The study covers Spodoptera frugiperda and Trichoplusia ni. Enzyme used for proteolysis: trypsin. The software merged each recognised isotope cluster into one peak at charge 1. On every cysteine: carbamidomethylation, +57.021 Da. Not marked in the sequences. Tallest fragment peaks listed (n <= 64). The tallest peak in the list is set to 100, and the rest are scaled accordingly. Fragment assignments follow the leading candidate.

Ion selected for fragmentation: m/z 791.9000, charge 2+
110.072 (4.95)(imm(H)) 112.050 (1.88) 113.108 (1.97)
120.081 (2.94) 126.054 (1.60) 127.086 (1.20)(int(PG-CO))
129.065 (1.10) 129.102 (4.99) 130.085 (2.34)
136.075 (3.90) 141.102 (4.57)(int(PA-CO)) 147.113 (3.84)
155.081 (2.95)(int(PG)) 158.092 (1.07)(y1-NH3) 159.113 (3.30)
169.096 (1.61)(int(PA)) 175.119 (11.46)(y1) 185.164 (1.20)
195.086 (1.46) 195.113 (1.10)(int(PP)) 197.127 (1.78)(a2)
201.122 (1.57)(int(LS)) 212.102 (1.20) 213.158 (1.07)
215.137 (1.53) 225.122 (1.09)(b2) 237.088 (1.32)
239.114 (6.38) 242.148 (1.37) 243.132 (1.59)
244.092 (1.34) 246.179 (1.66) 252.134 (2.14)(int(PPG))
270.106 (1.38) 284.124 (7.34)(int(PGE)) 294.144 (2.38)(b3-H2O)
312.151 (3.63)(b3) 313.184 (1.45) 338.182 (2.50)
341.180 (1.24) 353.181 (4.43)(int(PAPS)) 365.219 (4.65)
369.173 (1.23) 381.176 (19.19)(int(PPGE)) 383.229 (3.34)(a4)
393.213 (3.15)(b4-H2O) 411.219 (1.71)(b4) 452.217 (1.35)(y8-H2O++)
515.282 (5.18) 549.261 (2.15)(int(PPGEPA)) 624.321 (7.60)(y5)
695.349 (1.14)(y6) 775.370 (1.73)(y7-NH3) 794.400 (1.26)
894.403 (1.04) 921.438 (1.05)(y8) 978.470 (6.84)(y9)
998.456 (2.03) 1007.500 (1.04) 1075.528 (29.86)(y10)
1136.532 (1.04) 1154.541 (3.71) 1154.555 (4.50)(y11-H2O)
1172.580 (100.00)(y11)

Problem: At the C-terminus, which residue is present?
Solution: Arginine, written R.

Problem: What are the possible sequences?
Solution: (-17.03)-QLSVPPGEPAPSQHR
How sure: 99%

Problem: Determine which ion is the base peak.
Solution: Assignment for m/z 1172.580: y11, i.e. the last 11 residues (PPGEPAPSQHR), charge 1+.